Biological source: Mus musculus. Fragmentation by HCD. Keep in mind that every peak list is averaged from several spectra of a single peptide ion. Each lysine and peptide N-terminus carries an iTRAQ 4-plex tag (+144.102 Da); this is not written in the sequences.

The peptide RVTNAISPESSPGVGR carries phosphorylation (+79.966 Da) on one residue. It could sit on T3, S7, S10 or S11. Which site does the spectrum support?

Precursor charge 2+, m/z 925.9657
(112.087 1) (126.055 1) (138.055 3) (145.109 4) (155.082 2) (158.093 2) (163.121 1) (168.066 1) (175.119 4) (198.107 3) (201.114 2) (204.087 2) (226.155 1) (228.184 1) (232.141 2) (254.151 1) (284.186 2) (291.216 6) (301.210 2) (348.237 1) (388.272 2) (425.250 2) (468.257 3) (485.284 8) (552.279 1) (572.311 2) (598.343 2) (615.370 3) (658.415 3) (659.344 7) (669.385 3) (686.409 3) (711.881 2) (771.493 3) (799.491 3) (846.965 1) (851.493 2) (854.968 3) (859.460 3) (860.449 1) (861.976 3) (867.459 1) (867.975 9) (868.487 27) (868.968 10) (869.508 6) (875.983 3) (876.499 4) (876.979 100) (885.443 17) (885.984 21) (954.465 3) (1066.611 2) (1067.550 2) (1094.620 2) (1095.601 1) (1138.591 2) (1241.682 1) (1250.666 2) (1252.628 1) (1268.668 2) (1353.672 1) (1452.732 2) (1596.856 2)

Localized to S7: RVTNAIS[+79.9663]PESSPGVGR. y7 at 659.344 and y9 at 885.443 can be matched with the modification on S7, but not with it on S10. The fragment evidence, b4 at 615.370, b5 at 686.409 and b6 at 799.491, agrees with S7 but not with T3. For y6 at 572.311, y7 at 659.344 and y9 at 885.443, S7 gives a match and placement on S11 gives none.

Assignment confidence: high
Fragment matches:
  112.087 imm(R-17)
  145.109 tag ion
  155.082 internal PG
  158.093 y1-17
  175.119 y1
  232.141 y2
  254.151 internal PGV
  301.210 b1
  468.257 y5-17
  485.284 y5
  572.311 y6
  598.343 b4-17
  615.370 b4
  658.415 a5
  659.344 y7
  669.385 b5-17
  686.409 b5
  711.881 b13-98^2
  771.493 a6
  799.491 b6
  876.979 p-98^2
  885.443 y9
  954.465 y10-98
  1067.550 y11-98
  1138.591 y12-98
  1252.628 y13-98
  1268.668 b11-98
  1353.672 y14-98
  1452.732 y15-98